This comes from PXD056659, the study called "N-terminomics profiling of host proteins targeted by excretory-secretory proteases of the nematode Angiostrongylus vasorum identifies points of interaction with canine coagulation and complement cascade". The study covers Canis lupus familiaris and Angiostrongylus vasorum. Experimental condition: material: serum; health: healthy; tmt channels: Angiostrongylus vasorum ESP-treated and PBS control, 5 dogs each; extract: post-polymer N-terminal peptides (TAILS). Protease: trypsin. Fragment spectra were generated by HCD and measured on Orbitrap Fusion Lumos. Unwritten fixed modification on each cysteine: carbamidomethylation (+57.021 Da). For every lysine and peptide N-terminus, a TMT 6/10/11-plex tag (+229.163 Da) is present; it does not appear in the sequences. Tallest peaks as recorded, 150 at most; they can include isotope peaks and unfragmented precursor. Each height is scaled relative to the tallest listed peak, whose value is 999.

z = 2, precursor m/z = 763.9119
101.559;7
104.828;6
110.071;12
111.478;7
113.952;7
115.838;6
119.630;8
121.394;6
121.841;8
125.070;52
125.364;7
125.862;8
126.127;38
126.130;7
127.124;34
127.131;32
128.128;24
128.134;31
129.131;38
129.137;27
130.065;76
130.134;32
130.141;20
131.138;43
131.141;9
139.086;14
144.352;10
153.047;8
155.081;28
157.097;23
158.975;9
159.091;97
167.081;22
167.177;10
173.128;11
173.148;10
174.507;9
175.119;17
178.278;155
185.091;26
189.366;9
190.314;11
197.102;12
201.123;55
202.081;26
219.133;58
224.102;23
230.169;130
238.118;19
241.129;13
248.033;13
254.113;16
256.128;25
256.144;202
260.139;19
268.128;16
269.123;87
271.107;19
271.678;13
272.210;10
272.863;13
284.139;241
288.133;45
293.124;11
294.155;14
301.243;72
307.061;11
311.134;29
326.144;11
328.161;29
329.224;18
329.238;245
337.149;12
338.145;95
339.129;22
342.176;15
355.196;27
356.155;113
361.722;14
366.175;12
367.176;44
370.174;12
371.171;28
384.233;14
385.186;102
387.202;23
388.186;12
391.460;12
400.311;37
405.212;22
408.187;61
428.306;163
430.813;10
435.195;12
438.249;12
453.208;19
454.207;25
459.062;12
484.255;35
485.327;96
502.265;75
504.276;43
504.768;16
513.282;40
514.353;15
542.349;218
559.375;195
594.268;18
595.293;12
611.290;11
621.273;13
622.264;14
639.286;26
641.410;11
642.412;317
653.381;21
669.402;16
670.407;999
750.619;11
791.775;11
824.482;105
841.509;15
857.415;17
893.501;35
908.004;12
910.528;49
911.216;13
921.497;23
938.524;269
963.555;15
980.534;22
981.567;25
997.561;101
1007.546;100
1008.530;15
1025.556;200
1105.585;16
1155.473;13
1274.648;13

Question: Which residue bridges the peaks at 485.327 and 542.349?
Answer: For a gap of 57.022, the match is glycine (G), with residue mass 57.021.

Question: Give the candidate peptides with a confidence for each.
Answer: VVGGQPGNSPWTV, secure

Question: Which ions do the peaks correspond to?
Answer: 126.127 is tag reporter, 126.130 is tag reporter, 127.124 is tag reporter, 127.131 is tag reporter, 128.128 is tag reporter, 128.134 is tag reporter, 129.131 is tag reporter, 129.137 is tag reporter, 130.134 is tag reporter, 130.141 is tag reporter, 131.138 is tag reporter, 131.141 is tag reporter, 155.081 is int. PG, 157.097 is int. VG, 159.091 is W immonium, 167.081 is int. SP-H2O, 185.091 is int. SP, 201.123 is y2-H2O, 202.081 is int. NS, 219.133 is y2, 230.169 is whole tag, 256.144 is int. PW-CO, 260.139 is int. WT-CO, 269.123 is int. PGN, 284.139 is int. PW, 288.133 is int. WT, 301.243 is a1, 329.238 is b1, 342.176 is int. VGGQ, 356.155 is int. PGNS, 367.176 is int. PWT-H2O, 371.171 is int. SPW, 385.186 is int. PWT, 387.202 is y3-H2O, 400.311 is a2, 405.212 is y3, 428.306 is b2, 453.208 is int. PGNSP, 484.255 is y4-H2O, 485.327 is b3, 502.265 is y4, 514.353 is a4, 542.349 is b4, 639.286 is int. PGNSPW, 642.412 is a5, 653.381 is b5-NH3, 670.407 is b5, 824.482 is b7, 857.415 is y8, 910.528 is a8, 921.497 is b8-NH3, 938.524 is b8, 997.561 is a9, 1007.546 is b9-H2O, 1008.530 is b9-NH3, 1025.556 is b9, 1105.585 is b10-NH3

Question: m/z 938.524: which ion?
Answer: m/z 938.524 is due to b8, that is, the first 8 residues (VVGGQPGN), charge 1+.

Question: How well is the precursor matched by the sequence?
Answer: From the calculated m/z, 763.9119, an error of 0.0 ppm follows.

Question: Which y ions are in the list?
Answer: y2, y3, y4 and y8.